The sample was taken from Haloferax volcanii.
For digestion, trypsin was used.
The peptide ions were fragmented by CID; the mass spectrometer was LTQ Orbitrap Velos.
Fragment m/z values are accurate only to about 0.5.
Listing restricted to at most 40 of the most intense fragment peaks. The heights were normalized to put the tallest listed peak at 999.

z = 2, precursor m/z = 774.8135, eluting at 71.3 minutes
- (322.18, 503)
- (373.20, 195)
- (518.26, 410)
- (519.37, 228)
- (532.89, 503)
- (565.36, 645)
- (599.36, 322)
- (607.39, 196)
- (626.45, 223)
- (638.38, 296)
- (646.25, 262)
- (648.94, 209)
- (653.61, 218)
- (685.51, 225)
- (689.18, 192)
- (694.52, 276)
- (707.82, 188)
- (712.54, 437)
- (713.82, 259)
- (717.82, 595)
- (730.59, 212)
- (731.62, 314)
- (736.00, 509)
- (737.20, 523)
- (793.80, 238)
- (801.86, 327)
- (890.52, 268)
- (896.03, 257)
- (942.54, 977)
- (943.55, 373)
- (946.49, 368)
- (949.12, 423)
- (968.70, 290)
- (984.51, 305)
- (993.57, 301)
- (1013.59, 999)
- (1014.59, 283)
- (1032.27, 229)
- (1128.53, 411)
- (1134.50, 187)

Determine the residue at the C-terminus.
Arginine, written R.

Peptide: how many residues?
14 residues long.

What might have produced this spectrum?
AGEYDADDFGGEFR
Confidence: high

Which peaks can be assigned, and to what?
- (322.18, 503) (y2)
- (373.20, 195) (?)
- (518.26, 410) (b5-H2O)
- (519.37, 228) (?)
- (532.89, 503) (?)
- (565.36, 645) (y5)
- (599.36, 322) (?)
- (607.39, 196) (b6)
- (626.45, 223) (?)
- (638.38, 296) (?)
- (646.25, 262) (?)
- (648.94, 209) (?)
- (653.61, 218) (?)
- (685.51, 225) (?)
- (689.18, 192) (?)
- (694.52, 276) (?)
- (707.82, 188) (?)
- (712.54, 437) (y6)
- (713.82, 259) (?)
- (717.82, 595) (?)
- (730.59, 212) (y13-H2O^2+)
- (731.62, 314) (?)
- (736.00, 509) (?)
- (737.20, 523) (?)
- (793.80, 238) (?)
- (801.86, 327) (?)
- (890.52, 268) (?)
- (896.03, 257) (?)
- (942.54, 977) (y8)
- (943.55, 373) (y8 isotope)
- (946.49, 368) (?)
- (949.12, 423) (?)
- (968.70, 290) (?)
- (984.51, 305) (b9)
- (993.57, 301) (?)
- (1013.59, 999) (y9)
- (1014.59, 283) (y9 isotope)
- (1032.27, 229) (?)
- (1128.53, 411) (y10)
- (1134.50, 187) (?)

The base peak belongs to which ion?
The peak at m/z 1013.59 belongs to y9, i.e. the last 9 residues (ADDFGGEFR), charge 1+.

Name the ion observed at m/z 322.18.
m/z: 322.18 | Ion: y2 | Description: the last 2 residues (FR), charge 1+

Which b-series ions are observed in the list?
b6 and b9.

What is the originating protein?
3,4-dihydroxy-2-butanone 4-phosphate synthase (ribB, A0A6C0USU2), residues 137 to 150.